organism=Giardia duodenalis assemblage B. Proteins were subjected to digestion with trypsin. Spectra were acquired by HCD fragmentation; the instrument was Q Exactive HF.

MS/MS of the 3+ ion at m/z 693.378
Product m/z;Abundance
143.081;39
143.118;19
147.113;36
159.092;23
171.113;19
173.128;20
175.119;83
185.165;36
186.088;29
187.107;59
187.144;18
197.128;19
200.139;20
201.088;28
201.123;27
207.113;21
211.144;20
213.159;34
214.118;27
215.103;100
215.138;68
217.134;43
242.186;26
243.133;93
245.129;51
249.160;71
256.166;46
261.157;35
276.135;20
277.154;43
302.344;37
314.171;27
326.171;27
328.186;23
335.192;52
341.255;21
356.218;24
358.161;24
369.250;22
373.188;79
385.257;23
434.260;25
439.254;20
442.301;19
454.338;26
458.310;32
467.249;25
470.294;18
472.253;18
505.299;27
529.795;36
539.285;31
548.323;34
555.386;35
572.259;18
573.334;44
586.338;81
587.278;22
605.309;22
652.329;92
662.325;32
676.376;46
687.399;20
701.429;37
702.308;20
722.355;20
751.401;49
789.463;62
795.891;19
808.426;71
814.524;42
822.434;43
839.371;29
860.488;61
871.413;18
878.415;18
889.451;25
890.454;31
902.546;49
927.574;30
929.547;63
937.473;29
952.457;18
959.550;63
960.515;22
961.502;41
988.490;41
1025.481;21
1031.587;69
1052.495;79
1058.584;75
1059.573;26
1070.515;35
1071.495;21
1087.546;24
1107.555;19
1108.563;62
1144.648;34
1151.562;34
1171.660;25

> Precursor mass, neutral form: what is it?
Mass (neutral) 2077.112 Da, computed as (m/z − 1.00728) × 3.

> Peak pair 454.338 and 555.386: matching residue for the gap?
Here the gap is 101.048, a match for threonine (T) with its residue mass of 101.048.

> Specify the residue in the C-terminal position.
It is lysine (K).

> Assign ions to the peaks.
- y1, 147.113
- y3-H2O++, 159.092
- b2, 242.186
- y3, 335.192
- b3, 341.255
- y4, 434.260
- b4, 454.338
- y5, 505.299
- b5, 555.386
- y6, 652.329
- y7-CH4SO, 687.399
- y7, 751.401
- y8, 822.434
- b8, 927.574
- y9, 937.473
- y10-CH4SO, 988.490
- y10, 1052.495
- y11, 1151.562

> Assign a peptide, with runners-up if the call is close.
LKVLTPFQVDDAVM(ox)AVTSK
Est. probability: 0.99
Likely also present: ELIELIQYPIR, charge 2, m/z 693.90; its peaks: y1 175.119, b2 243.133, b3 356.218, y3 385.257, y4 548.323, y5 676.376, y6 789.463, y7 902.546, y8 1031.587